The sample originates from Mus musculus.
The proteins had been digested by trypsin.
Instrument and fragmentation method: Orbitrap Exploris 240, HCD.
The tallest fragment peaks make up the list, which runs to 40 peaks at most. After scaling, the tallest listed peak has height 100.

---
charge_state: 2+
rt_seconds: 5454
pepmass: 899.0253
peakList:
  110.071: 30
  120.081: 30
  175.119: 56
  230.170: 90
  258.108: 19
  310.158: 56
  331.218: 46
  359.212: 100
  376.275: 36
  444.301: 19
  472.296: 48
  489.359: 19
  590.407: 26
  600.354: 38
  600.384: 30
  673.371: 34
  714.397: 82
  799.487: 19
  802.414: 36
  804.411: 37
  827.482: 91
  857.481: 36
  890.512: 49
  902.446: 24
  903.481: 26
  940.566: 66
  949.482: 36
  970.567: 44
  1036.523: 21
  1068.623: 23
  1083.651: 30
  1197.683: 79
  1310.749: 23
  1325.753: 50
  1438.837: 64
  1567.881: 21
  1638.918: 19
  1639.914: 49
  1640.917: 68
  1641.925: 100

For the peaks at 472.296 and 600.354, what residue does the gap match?
Gap 128.058: glutamine (Q), residue mass 128.059.

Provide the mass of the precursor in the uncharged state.
Taking the proton mass 1.00728 off the m/z and then multiplying by 2 gives 1796.036 Da.

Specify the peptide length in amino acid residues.
13 residues long.

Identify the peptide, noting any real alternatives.
(tmt)-ELQNLIQELLQAR
P(correct): 99%

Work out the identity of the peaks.
175.119 → y1 +R
600.384 → y5
857.481 → y7 +QE
970.567 → y8 +I
1083.651 → y9 +L
1325.753 → y11 +QN
1438.837 → y12 +L
359.212 → b1 +(tmt)-E
472.296 → b2 +L
600.354 → b3 +Q
714.397 → b4 +N
827.482 → b5 +L
940.566 → b6 +I
1068.623 → b7 +Q
1310.749 → b9 +EL
331.218 → a1
444.301 → a2
799.487 → a5
890.512 → precursor-NH3(2+)
258.108 → internal QE
230.170 → cleaved tag

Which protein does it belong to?
Calbindin (Calb1, P12658), residues 35 to 47.

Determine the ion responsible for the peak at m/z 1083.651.
Assignment for m/z 1083.651: y9, i.e. the last 9 residues (LIQELLQAR), charge 1+.